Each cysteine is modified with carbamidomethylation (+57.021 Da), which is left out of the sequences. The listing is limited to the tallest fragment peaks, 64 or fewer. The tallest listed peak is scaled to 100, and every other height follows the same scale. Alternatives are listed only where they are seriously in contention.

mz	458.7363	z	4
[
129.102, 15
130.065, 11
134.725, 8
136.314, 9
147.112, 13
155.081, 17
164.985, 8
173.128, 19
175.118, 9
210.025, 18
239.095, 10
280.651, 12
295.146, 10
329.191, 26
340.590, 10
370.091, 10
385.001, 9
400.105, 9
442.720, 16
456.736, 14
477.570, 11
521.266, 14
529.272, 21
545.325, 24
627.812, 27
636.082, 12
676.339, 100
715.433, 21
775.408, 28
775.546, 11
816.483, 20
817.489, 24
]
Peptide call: QAALGHSGPTHVFAEGPR, fairly high
Modified residues: none
Theoretical neutral mass: 1830.9125 Da
Share of listed intensity explained: 47%
Backbone bonds with an ion: 8 of 17
Source protein: Uncharacterized protein (C3747_70g242, A0A2V2WNQ6)
Position in protein: 518-535
Taxon: Trypanosoma cruzi
Stretches of unproven order: Q1-A3, L4-H6, S7-T10, A14-E15, G16-P17
Assigned peaks: 155.081 int(GP) | 175.118 y1+ | 280.651 b6-H2O++ | 329.191 y3+ | 456.736 y8++ | 521.266 y15+++ | 529.272 y5+ | 627.812 y12++ | 676.339 y6+ | 775.408 y7+

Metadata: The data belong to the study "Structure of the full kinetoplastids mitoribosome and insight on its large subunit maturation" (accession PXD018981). Species listed for the study: Leishmania tarentolae and Trypanosoma cruzi cruzi. The proteins underwent trypsin digestion. MS instrument: Q Exactive.